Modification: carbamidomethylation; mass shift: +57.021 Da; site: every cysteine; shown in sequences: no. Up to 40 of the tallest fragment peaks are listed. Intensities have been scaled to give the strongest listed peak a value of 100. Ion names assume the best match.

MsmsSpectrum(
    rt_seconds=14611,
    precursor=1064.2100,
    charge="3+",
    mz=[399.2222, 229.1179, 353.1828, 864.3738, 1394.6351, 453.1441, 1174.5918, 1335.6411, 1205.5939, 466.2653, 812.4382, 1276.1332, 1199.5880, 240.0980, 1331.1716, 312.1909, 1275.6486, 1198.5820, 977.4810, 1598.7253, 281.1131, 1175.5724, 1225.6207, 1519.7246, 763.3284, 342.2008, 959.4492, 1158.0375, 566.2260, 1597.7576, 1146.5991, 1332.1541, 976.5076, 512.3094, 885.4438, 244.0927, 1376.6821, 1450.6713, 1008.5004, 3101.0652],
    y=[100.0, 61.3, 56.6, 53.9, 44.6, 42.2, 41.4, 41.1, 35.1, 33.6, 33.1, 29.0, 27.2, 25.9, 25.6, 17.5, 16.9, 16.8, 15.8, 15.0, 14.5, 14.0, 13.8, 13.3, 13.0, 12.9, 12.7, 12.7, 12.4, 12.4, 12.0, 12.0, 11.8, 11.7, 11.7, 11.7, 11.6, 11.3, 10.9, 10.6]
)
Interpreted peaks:
  229.1179 b2
  342.2008 b3
  399.2222 b4
  512.3094 b5
  812.4382 y6
  1174.5918 y20^2
  1198.5820 y10
  1199.5880 y10+i
  1275.6486 y22^2
  1331.1716 y23-NH3^2
  1335.6411 y11
  1450.6713 y12
  1597.7576 y13
Hits: {"DLLGIQTTGPLELLQFDHGQSNPTYYIR at M+1": 0.70, "DLLGIQ(+0.98)TTGPLELLQFDHGQSNPTYYIR": 0.15, "something unlisted": 0.15}
Source protein: Acyl-CoA dehydrogenase family member 10 (ACAD10, Q6JQN1)
Species: Homo sapiens

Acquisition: Material from Homo sapiens was analysed. Sample details: material: colon mucosa biopsy (sigmoid); clinical group: healthy control; method: nanoLC C18, Q Exactive Plus, positive DDA, label-free. Proteins were subjected to digestion with trypsin. Fragmentation = HCD.